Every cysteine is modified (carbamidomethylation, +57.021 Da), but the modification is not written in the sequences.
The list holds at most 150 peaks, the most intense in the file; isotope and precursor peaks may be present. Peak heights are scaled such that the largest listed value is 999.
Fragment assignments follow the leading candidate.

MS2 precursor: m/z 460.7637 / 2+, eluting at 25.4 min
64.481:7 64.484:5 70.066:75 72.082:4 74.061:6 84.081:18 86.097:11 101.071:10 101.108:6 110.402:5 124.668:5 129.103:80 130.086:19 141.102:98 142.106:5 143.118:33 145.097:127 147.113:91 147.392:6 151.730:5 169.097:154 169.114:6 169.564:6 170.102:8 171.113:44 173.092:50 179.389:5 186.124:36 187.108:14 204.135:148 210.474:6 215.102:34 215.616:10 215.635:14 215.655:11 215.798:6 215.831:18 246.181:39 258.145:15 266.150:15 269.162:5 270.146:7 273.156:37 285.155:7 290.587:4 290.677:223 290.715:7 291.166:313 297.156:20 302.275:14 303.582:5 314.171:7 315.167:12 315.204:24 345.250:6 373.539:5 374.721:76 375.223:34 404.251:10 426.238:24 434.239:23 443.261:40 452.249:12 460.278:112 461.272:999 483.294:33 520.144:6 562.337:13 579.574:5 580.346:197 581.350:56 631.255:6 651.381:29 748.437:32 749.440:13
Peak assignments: {"147.113": "y(1) +K", "315.204": "y(3) +PA", "483.294": "y(5) +PA", "580.346": "y(6) +P", "290.677": "y(6) 2+", "651.381": "y(7) +A", "748.437": "y(8) +P", "374.721": "y(8) 2+", "173.092": "b(2) +TA", "270.146": "b(3) +P", "129.103": "y(1)-H2O", "130.086": "y(1)-NH3", "74.061": "a(1)", "145.097": "a(2)", "452.249": "p-NH3 2+", "141.102": "int(AP-CO)", "169.097": "int(AP)", "266.150": "int(PAP)", "434.239": "int(PAPPA)", "70.066": "Imm-P", "84.081": "Imm-K-NH3", "101.108": "Imm-K", "142.106": "int(AP-CO) isotope", "170.102": "int(AP) isotope", "375.223": "y(8) 2+ isotope", "581.350": "y(6) isotope", "749.440": "y(8) isotope"}
Proposed peptides:
1. TAPAPPAPAK	0.99
Mods: none; Molecular formula: C42H69N11O12; Intensity explained: 41%; Protein match: Uncharacterized protein (Esi_0311_0009, D7FWQ9); Position in protein: 154-163; Stretches of unproven order: T1-A2, P6-A7, P8-A9

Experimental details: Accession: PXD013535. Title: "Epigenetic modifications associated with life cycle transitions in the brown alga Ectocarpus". Taxonomy: Ectocarpus siliculosus. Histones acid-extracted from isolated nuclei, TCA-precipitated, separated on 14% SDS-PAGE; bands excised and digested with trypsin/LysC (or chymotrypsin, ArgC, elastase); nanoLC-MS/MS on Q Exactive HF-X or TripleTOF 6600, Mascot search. Experimental condition: strain: Ec32; material: histones from isolated nuclei; extract: acid-extracted histones, SDS-PAGE gel band, protease digest. Proteins were digested with trypsin. Recorded with HCD fragmentation (instrument: Q Exactive HF-X).